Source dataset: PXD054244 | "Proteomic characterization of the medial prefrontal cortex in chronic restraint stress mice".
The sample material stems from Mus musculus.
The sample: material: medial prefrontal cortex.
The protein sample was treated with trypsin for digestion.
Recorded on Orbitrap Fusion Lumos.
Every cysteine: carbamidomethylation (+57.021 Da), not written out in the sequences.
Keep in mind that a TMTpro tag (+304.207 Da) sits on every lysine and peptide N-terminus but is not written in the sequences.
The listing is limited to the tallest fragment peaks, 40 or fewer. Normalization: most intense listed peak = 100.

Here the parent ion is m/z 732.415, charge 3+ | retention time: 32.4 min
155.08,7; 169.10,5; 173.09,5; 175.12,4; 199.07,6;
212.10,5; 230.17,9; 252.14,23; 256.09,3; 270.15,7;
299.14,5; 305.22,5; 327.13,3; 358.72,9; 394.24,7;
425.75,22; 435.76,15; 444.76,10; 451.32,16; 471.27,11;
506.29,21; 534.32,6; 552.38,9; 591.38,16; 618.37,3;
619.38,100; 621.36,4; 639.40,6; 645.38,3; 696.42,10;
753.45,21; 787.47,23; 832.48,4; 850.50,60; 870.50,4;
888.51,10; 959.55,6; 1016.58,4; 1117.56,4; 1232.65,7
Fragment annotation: 451.32 y1; 552.38 y2; 639.40 y3; 696.42 y4; 753.45 y5; 850.50 y6; 425.75 y6²⁺; 506.29 b2; 619.38 b3; 787.47 b5; 888.51 b6; 959.55 b7; 1016.58 b8; 1232.65 b10; 832.48 y6-H2O; 870.50 b6-H2O; 591.38 a3; 155.08 internal PG; 169.10 internal PA; 173.09 internal AT; 212.10 internal PGG; 252.14 internal PAT-H2O; 270.15 internal PAT; 299.14 internal PGGS; 305.22 intact tag
ID: SNLPATAGSEIPGGSTK 99%
Mods: only the fixed ones
Elemental formula: C82[13C]14H161N21[15N]4O32
Calculated mass: 2194.2091 Da
Share of listed intensity explained: 80%
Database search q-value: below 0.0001
Taxon: Mus musculus
Residues the ladder does not order: S1-N2, P4-A5, S9-E10